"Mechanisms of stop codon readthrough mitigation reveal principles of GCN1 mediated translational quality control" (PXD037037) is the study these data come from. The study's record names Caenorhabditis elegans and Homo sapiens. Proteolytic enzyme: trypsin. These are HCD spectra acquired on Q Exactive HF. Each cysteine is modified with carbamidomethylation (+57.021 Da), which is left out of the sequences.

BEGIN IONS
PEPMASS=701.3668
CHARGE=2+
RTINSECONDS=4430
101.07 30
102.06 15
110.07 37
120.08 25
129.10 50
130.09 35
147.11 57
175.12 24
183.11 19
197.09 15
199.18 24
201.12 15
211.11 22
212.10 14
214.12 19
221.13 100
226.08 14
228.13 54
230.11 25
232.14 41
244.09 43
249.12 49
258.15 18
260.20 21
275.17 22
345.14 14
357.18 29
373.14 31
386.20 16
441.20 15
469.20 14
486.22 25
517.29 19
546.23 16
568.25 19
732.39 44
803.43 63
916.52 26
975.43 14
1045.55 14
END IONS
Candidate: INEEIAGSALEQK, secure, 99%
Modified residues: none
Elemental formula: C59H100N16O23
Calculated monoisotopic mass: 1400.7147 Da
Matched intensity: 49%
Backbone bonds with an ion: 7 of 12
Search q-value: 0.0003
Source protein: Cell division cycle 5-like protein (cdc-5l, G5EFC4)
Residues: 441-453
Measured neutral mass: 1400.719 Da
Residues whose order the peaks leave open: I1-N2, G7-E11
Assigned peaks: {"101.07": "immonium Q", "102.06": "immonium E", "129.10": "y1-H2O", "130.09": "y1-NH3", "147.11": "y1", "211.11": "b2-NH3", "228.13": "b2", "258.15": "y2-NH3", "275.17": "y2", "357.18": "b3", "373.14": "NEE internal", "386.20": "y3-H2O", "469.20": "b4-NH3", "486.22": "b4", "732.39": "y7", "803.43": "y8", "916.52": "y9", "1045.55": "y10"}